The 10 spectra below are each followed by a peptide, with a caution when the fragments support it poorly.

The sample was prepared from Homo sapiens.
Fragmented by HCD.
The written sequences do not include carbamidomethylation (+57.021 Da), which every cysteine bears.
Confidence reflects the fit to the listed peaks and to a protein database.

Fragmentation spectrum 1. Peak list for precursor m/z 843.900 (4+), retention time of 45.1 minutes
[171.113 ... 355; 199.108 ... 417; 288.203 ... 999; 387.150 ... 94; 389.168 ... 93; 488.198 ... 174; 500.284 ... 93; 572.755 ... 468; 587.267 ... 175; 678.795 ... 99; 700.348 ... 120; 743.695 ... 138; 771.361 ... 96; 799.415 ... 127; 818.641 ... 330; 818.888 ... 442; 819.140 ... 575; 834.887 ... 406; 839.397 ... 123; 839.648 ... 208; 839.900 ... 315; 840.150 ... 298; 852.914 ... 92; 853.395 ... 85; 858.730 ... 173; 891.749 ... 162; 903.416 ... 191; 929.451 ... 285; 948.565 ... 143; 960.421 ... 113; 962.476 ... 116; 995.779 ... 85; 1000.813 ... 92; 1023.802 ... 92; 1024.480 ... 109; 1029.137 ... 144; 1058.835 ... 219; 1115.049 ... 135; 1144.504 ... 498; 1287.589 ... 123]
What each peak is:
y2 +RL: 288.203
y18++: 1024.480
y20+++ +YT: 771.361
y22++ +FD: 1287.589
y22+++: 858.730
y23+++ +V: 891.749
y24+++ +L: 929.451
y25+++ +V: 962.476
y26+++ +D: 1000.813
y28+++ +SS: 1058.835
y29++++ +P: 818.641
b2 +TP: 199.108
b5 +SSD: 488.198
b6 +V: 587.267
b7 +L: 700.348
b8 +V: 799.415
b28+++: 1029.137
y10-NH3: 1144.504
y10-NH3++: 572.755
y12-NH3++: 678.795
y15-NH3++: 834.887
a2: 171.113
precursor-H2O++++: 839.397
precursor-NH3++++: 839.648
internal PSSD: 387.150
internal SSDV: 389.168
y29++++ isotope: 818.888
y29++++ 2nd isotope: 819.140
precursor-NH3++++ isotope: 839.900
precursor-NH3++++ 2nd isotope: 840.150
Likeliest peptide: TPSSDVLVFDYTKHPSKPDPSGECN[Deamidated]PDLRL (confidence 80%); TPSSDVLVFDYTKHPSKPDPSGECNPDLRL with an M+1 precursor (confidence 5%)
Either deamidation, or the instrument picked a heavier isotope.
Precursor neutral mass: 3371.571 Da

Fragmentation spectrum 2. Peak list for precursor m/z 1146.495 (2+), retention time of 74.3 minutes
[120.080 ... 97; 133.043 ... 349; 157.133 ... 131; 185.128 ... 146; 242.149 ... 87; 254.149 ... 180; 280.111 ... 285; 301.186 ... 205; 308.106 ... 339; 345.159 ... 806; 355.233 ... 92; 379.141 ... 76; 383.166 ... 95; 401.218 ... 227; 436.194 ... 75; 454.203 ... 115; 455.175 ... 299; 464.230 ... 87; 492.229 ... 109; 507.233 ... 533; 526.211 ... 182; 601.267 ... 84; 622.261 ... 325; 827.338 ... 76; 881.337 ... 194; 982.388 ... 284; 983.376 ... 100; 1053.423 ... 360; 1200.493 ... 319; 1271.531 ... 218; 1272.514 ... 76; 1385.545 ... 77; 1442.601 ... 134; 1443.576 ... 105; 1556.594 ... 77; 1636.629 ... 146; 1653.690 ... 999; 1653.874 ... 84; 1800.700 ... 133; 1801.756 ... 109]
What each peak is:
y3 +TCR: 436.194
y4 +A: 507.233
y5 +D: 622.261
y8 +GSD: 881.337
y9 +T: 982.388
y10 +A: 1053.423
y11 +F: 1200.493
y12 +A: 1271.531
y14 +GN: 1442.601
y16 +PN: 1653.690
b2 +AI: 185.128
b3 +C: 345.159
b4 +F: 492.229
a2: 157.133
a4: 464.230
internal CF-CO: 280.111
internal CF: 308.106
internal PNGN: 383.166
internal PNGNA: 454.203
internal CFF: 455.175
F immonium: 120.080
C(cam) immonium: 133.043
Likeliest peptide: AICFFPNGNAFATGSDDATCR (confidence 99%)
Formula: C97H142N28O33S2 | Theoretical neutral mass: 2290.9736 Da | Precursor neutral mass: 2290.975 Da

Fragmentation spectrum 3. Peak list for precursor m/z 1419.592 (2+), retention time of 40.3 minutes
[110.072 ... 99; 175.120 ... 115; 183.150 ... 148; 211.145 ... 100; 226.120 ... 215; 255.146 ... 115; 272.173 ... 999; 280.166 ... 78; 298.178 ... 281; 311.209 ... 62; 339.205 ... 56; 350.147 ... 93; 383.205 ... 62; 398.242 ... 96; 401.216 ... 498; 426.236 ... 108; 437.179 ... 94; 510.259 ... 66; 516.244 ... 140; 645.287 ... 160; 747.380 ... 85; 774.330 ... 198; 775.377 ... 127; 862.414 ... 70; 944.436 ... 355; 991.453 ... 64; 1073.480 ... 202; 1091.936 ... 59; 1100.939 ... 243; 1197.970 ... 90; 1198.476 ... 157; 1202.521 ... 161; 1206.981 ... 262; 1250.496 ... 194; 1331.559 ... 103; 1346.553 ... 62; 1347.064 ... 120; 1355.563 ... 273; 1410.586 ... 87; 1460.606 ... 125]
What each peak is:
y1 +R: 175.120
y2 +P: 272.173
y3 +E: 401.216
y4 +D: 516.244
y5 +E: 645.287
y6 +E: 774.330
y8 +GL: 944.436
y9 +E: 1073.480
y10 +E: 1202.521
y11 +E: 1331.559
y12 +E: 1460.606
y18++: 1100.939
y20++ +PD: 1206.981
y21++ +S: 1250.496
y23++ +PL: 1355.563
b3 +GAP: 226.120
b4 +L: 339.205
b5 +S: 426.236
b8 +PDH: 775.377
b9 +S: 862.414
b10 +E: 991.453
y2-NH3: 255.146
y3-H2O: 383.205
y18-H2O++: 1091.936
y20-H2O++: 1197.970
y20-NH3++: 1198.476
y23-H2O++: 1346.553
y23-NH3++: 1347.064
a4: 311.209
a5: 398.242
a8: 747.380
precursor-H2O++: 1410.586
internal PL-CO: 183.150
internal PL: 211.145
internal PLS-H2O: 280.166
internal PLS: 298.178
internal PDH: 350.147
internal SPDH: 437.179
internal PLSPD: 510.259
H immonium: 110.072
Likeliest peptide: GAPLSPDHSEEEEEEEEGLEEDEPR (confidence 99%)
Formula: C115H172N30O54 | Theoretical neutral mass: 2837.1635 Da | Precursor neutral mass: 2837.169 Da

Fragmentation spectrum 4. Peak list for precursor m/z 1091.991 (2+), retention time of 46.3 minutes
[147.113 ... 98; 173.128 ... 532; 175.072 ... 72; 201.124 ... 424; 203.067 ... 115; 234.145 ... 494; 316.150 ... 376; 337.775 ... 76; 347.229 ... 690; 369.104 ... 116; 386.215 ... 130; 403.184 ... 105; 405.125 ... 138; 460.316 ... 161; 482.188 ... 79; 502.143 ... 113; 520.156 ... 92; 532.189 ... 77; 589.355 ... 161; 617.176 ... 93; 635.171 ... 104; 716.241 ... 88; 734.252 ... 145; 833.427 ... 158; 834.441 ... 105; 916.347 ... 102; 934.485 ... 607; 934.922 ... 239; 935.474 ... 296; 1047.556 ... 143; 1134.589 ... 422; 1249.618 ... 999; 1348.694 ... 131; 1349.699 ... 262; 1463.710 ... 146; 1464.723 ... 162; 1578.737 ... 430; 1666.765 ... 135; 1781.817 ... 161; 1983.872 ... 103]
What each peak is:
y1 +K: 147.113
y2 +S: 234.145
y3 +L: 347.229
y4 +I: 460.316
y5 +E: 589.355
y7 +DE: 833.427
y9 +LT: 1047.556
y10 +S: 1134.589
y11 +D: 1249.618
y12 +V: 1348.694
y13 +D: 1463.710
y14 +D: 1578.737
b2 +SL: 201.124
b3 +D: 316.150
b4 +S: 403.184
b9-H2O: 916.347
a2: 173.128
internal DS-CO: 175.072
internal DS: 203.067
internal DSN[Deamidated]S: 405.125
y13 isotope: 1464.723
Likeliest peptide: SLDSN[Deamidated]SDDVDSLTDEEILSK (confidence 98%)
Formula: C88H143N21O43 | Theoretical neutral mass: 2181.9649 Da | Precursor neutral mass: 2181.967 Da

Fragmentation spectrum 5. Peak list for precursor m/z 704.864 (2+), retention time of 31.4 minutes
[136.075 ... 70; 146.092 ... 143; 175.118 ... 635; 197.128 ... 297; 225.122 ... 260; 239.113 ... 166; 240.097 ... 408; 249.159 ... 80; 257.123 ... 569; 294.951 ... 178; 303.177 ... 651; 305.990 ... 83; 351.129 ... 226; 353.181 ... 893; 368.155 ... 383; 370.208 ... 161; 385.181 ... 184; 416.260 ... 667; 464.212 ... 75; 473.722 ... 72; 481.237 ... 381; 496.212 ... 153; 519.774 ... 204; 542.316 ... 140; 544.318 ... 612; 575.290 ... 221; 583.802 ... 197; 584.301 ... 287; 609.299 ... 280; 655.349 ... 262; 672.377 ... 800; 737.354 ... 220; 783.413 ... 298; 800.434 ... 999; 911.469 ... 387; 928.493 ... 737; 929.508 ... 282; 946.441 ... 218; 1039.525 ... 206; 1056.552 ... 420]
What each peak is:
y1 +R: 175.118
y2 +Q: 303.177
y3 +L: 416.260
y4 +Q: 544.318
y5 +Q: 672.377
y6 +Q: 800.434
y7 +Q: 928.493
y8 +Q: 1056.552
b2 +[Gln->pyro-Glu]-QI: 225.122
b3 +Q: 353.181
b4 +Q: 481.237
b5 +Q: 609.299
b6 +Q: 737.354
y5-NH3: 655.349
y6-NH3: 783.413
y7-NH3: 911.469
y8-NH3: 1039.525
y9-NH3++: 584.301
b4-NH3: 464.212
a2: 197.128
internal QQ: 257.123
internal IQQ: 370.208
internal QQQ: 385.181
Likeliest peptide: [Gln->pyro-Glu]-QIQQQQQQLQR (confidence 99%)
Formula: C58H97N21O20 | Theoretical neutral mass: 1407.7219 Da | Precursor neutral mass: 1407.713 Da

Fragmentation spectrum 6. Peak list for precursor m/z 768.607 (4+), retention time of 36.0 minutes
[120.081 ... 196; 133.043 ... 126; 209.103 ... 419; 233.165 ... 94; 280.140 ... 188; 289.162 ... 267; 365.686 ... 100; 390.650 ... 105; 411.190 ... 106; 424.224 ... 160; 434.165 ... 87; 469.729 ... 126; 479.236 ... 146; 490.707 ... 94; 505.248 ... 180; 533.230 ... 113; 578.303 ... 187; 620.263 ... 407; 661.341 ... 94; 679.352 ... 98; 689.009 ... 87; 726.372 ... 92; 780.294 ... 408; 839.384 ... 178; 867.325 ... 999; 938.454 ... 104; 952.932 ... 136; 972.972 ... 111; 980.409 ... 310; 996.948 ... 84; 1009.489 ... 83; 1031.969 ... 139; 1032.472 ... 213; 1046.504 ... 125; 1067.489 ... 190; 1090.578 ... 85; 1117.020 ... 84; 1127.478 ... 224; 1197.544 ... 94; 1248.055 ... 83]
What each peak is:
y18++: 1031.969
y19++ +A: 1067.489
y20++ +V: 1117.020
b2 +AH: 209.103
b3 +A: 280.140
b5 +AQ: 479.236
b6 +V: 578.303
b7 +T: 679.352
b8 +C: 839.384
b9 +V: 938.454
b9++: 469.729
b10 +A: 1009.489
b10++: 505.248
b7-H2O: 661.341
b8-H2O++: 411.190
F immonium: 120.081
C(cam) immonium: 133.043
y18++ isotope: 1032.472
Likeliest peptide: AHAAQVTCVAASPHKDSVFLSCSEDN[Deamidated]RI (confidence 70%); AHAAQVTCVAASPHKDSVFLSCSEDNRI with an M+1 precursor (confidence 20%)
Either deamidation, or the instrument picked a heavier isotope.
Precursor neutral mass: 3070.399 Da

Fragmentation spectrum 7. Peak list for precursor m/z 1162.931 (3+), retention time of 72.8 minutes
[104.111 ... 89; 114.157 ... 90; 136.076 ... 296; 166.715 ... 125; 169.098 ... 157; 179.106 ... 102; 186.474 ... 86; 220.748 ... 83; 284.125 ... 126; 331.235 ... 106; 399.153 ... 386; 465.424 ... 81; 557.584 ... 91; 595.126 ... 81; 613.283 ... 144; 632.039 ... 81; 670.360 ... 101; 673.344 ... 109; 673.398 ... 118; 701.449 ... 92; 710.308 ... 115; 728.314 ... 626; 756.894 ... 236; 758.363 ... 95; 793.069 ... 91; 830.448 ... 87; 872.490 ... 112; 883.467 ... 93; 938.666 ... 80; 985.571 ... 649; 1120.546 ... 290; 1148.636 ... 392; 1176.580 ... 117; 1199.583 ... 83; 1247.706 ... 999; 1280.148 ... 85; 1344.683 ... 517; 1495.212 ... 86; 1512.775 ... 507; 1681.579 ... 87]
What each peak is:
y13: 1344.683
y15 +PA: 1512.775
y15++: 756.894
y22++: 1120.546
b7: 673.398
b9 +QA: 872.490
b10 +I: 985.571
b11 +Y: 1148.636
b12 +V: 1247.706
b2-NH3: 169.098
internal PAD: 284.125
internal PADD: 399.153
internal PADDLT: 613.283
Y immonium: 136.076
Likeliest peptide: KGSITSVQAIYVPADDLTDPAPATTFAHLDATTV (confidence 60%)
Precursor neutral mass: 3485.771 Da

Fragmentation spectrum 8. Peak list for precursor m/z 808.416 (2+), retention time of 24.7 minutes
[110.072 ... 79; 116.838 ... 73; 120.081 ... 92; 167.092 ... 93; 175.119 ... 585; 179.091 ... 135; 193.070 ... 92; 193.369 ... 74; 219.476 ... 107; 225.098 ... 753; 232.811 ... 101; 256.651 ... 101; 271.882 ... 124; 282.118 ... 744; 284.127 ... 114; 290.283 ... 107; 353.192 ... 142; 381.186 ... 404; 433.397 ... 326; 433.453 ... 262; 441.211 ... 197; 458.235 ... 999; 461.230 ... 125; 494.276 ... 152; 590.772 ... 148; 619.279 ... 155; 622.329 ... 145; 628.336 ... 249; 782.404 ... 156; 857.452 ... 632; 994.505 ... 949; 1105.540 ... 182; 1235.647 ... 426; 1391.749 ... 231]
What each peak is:
y1 +R: 175.119
y4 +PAD: 458.235
y6 +GL: 628.336
y8 +TQ: 857.452
y9 +H: 994.505
y11 +LQ: 1235.647
y13 +GV: 1391.749
b2 +SH: 225.098
b3 +G: 282.118
b4 +V: 381.186
b5 +L: 494.276
b6 +Q: 622.329
y4-NH3: 441.211
y10-NH3: 1105.540
a4: 353.192
H immonium: 110.072
Likeliest peptide: SHGVLQHTQGLPADR (confidence 99%)
Formula: C68H110N24O22 | Theoretical neutral mass: 1614.8227 Da | Precursor neutral mass: 1614.817 Da

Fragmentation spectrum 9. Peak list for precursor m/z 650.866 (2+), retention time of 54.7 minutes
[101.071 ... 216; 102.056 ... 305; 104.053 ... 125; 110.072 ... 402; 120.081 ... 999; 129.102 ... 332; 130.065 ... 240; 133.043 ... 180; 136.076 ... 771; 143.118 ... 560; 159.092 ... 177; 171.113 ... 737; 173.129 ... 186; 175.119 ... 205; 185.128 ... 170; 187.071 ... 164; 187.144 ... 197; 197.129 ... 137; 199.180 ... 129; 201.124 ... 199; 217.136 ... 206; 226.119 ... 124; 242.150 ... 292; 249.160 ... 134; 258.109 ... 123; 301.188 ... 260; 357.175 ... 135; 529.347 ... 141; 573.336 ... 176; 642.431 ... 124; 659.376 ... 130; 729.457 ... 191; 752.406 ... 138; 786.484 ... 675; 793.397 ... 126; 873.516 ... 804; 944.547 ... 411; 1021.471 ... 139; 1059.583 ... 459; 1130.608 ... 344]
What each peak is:
y1 +R: 175.119
y4 +QLL: 529.347
y5 +I: 642.431
y6 +S: 729.457
y7 +G: 786.484
y8 +S: 873.516
y9 +A: 944.547
y10 +D: 1059.583
y11 +A: 1130.608
b2 +GL: 171.113
b3 +A: 242.150
b4 +D: 357.175
a2: 143.118
internal SI-CO: 173.129
internal LA: 185.128
internal AD: 187.071
internal SI: 201.124
internal ADA: 258.109
Q immonium: 101.071
Likeliest peptide: GLADASGSIQLLR (confidence 99%)
Formula: C55H97N17O19 | Theoretical neutral mass: 1299.7147 Da | Precursor neutral mass: 1299.717 Da

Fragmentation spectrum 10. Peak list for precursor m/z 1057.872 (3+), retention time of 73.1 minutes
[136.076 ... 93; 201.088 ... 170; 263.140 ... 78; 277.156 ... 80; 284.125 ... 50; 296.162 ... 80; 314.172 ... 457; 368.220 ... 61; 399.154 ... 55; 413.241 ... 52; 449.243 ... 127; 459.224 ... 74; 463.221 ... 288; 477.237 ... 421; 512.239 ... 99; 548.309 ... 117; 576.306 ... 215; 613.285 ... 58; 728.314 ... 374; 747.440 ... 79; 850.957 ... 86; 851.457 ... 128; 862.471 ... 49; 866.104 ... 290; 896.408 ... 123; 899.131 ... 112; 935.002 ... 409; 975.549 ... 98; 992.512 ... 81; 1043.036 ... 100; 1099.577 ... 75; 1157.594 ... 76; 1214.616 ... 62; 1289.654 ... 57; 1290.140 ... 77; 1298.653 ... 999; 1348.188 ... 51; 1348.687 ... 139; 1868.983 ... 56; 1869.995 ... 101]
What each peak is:
y7: 747.440
y8 +D: 862.471
y9 +L: 975.549
y16++: 850.957
y18 +PA: 1868.983
y18++: 935.002
y19++ +D: 992.512
y20++ +T: 1043.036
y21++ +L: 1099.577
y23++ +DD: 1214.616
y25++ +PA: 1298.653
y26++ +V: 1348.188
b2 +Q[Deamidated]A: 201.088
b3 +I: 314.172
b4 +Y: 477.237
b5 +V: 576.306
y25-H2O++: 1289.654
b3-H2O: 296.162
b4-H2O: 459.224
a4: 449.243
a5: 548.309
internal YV: 263.140
internal IY: 277.156
internal PAD: 284.125
internal PADD: 399.154
internal PADDL: 512.239
internal PADDLT: 613.285
Y immonium: 136.076
y16++ isotope: 851.457
y26++ isotope: 1348.687
y18 isotope: 1869.995
Likeliest peptide: Q[Deamidated]AIYVPADDLTDPAPATTFAHLDATTVLSR (confidence 90%)
Formula: C141H219N35O48 | Theoretical neutral mass: 3170.5772 Da | Precursor neutral mass: 3170.594 Da